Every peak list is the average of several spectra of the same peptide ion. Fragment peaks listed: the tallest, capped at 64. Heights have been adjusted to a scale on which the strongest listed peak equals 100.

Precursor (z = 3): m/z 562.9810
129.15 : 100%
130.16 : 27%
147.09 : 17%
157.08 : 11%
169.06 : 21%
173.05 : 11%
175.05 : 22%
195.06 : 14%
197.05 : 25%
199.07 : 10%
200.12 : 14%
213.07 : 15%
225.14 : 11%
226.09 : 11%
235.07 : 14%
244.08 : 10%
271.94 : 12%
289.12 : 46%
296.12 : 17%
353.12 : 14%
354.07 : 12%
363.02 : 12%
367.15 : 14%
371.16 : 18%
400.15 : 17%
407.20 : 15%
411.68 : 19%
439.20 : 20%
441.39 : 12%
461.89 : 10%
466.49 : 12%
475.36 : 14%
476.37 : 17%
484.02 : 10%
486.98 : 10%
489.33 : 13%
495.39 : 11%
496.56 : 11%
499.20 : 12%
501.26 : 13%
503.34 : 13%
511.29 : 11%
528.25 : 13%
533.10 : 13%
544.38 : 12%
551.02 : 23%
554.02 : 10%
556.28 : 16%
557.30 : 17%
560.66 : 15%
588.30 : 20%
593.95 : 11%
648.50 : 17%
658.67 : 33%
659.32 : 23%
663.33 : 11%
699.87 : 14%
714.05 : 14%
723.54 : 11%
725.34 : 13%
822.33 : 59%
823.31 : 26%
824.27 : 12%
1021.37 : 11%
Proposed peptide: KLEPVVAKPHSPDNR
Probability: 99%
Modified residues: none
Formula: C74H123N23O22
Intensity explained: 33%
Backbone bonds with an ion: 10 of 14
Order not shown by the fragments: K1-L2, P4-V5, A7-K8, P12-D13
Fragment annotation: 157.08: y1-H2O, 175.05: y1, 225.14: b2-NH3, 289.12: y2, 371.16: b3, 411.68: y7²⁺, 501.26: y4, 511.29: y9²⁺, 560.66: y10²⁺, 588.30: y5, 593.95: b11²⁺, 658.67: y12²⁺, 699.87: b13²⁺, 723.54: y13²⁺, 725.34: y6, 822.33: y7, 823.31: y7 M+1, 1021.37: y9

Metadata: The sample analysed here came from Zea mays. The data were collected using HCD fragmentation. Fragment m/z values are accurate only to about 0.5.